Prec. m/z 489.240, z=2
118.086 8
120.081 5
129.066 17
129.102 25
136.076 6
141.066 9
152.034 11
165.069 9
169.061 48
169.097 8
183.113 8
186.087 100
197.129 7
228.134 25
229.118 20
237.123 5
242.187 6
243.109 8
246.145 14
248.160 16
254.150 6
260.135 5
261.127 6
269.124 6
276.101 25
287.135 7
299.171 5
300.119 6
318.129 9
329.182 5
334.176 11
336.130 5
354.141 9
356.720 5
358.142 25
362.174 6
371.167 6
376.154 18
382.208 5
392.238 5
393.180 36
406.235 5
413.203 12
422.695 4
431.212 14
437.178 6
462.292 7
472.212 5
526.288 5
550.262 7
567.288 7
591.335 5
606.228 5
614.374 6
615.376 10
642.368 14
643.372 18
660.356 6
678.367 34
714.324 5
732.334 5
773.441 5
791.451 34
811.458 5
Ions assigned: 118.086: y(1) +V, 246.145: y(2) +Q, 393.180: y(3) +M(+15.99), 186.087: b(2) +GQ, 243.109: b(3) +G, 371.167: b(4) +Q, 472.212: b(5) +T, 732.334: b(7) +IM(+15.99), 228.134: y(2)-H2O, 229.118: y(2)-NH3, 329.182: y(3)-CH4SO, 376.154: y(3)-NH3, 169.061: b(2)-NH3, 354.141: b(4)-NH3, 567.288: b(6)-H2O, 714.324: b(7)-H2O, 269.124: int. GQT-H2O, 287.135: int. GQT, 362.174: int. TIM(+15.99)
Leading candidate: GQGQTIM(+15.99)QV (prob. 0.99)
Modifications: oxidation on M7 | Calculated monoisotopic mass: 976.4648 Da | Share of listed intensity explained: 43% | Measured neutral mass: 976.465 Da
Looks chimeric with: GQISETLKT [z=2] - 248.160: y(2), 299.171: b(3), 462.292: y(4), 591.335: y(5), 678.367: y(6), 791.451: y(7)

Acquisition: The biological source of the sample is Homo sapiens. Experimental condition: extract: HLA-I bound peptides (immunoprecipitation). No protease digestion was performed before the peptides were measured. Fragmentation: HCD; instrument: Orbitrap Fusion Lumos.